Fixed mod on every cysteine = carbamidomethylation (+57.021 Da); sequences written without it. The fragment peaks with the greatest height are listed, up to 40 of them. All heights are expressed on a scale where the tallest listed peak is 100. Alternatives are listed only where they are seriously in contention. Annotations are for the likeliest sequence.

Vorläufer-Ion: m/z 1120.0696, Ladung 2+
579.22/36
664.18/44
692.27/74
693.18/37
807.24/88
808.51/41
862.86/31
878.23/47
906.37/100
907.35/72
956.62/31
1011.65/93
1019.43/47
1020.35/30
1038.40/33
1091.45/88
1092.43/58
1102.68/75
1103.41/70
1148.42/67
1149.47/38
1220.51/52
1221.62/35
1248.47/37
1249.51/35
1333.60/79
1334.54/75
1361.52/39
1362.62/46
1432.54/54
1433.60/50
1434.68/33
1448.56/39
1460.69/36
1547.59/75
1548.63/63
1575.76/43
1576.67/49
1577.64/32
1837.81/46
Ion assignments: y7 906.37; y8 1019.43; b10 1220.51; b11 1333.60; b13 1576.67; y7 M+1 907.35; y8 M+1 1020.35; b10 M+1 1221.62; b11 M+1 1334.54; b13 M+1 1577.64
Best hit: MECTACIIIKLENFIQQK
Confidence in the match: 20%
Other possibilities: KPNSEPQPRRLEDQFQNR (prob. 10%); something else (prob. 70%)

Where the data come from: Sample species: Mus musculus. The sample: material: bone marrow-derived macrophages; extract: antibody immunoprecipitate, in-gel trypsin/LysC digest. Peptides were produced with trypsin as the protease. Instrument | Q Exactive. Expect fragment mass errors of up to 0.5 m/z.